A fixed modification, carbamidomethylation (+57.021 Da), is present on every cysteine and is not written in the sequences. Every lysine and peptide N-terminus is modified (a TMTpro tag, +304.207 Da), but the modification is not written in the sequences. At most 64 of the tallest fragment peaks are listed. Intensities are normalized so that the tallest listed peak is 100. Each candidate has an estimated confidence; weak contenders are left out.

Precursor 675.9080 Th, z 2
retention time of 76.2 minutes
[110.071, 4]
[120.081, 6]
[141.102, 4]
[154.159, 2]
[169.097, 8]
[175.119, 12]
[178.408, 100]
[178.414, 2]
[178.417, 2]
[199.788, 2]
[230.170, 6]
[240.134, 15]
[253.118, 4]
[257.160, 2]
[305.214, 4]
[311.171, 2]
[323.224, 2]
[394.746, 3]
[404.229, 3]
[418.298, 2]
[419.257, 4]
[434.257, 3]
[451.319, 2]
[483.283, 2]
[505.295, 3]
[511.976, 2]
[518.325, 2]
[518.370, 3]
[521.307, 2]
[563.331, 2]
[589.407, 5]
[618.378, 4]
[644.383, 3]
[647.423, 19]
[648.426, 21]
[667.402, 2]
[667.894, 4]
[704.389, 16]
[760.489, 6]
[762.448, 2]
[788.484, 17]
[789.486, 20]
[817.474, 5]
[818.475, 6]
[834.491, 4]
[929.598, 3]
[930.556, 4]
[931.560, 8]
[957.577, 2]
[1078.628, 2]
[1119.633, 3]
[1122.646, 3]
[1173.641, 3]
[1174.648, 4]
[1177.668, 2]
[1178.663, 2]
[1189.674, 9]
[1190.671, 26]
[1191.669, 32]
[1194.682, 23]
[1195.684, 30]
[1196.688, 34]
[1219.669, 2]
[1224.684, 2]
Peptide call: NVADILFVR
Conf.: 0.90
Molecular formula: C56[13C]7H104N14[15N]2O16 | Calculated mass: 1349.7992 Da | Intensity explained: 15% | Backbone bonds with an ion: 7 of 8 | Taxon: Homo sapiens | Precursor neutral mass: 1349.801 Da | Termini: one end was not made by the enzyme
Labelled peaks:
175.12 → y1
647.42 → y5
762.45 → y6
419.26 → b1
518.33 → b2
704.39 → b4
817.47 → b5
930.56 → b6
257.16 → y2-NH3
404.23 → y3-NH3
120.08 → Imm-F
305.21 → tag ion

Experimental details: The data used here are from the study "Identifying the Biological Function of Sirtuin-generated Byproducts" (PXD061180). Taxonomy: Homo sapiens. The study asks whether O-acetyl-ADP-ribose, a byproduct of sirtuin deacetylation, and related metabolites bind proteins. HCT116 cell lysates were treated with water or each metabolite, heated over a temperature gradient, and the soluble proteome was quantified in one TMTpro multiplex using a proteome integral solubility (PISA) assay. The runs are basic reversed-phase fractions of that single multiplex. Recorded for this sample: strain: HCT116; material: cell lysate; extract: soluble fraction after 48-58 °C heat gradient; multiplexed treatments: water control, O-acetyl-ADP-ribose, ADP-ribose, nicotinamide, NAD, AMP (1 mM each). Cleaved with trypsin. Acquired on Orbitrap Fusion Lumos with HCD.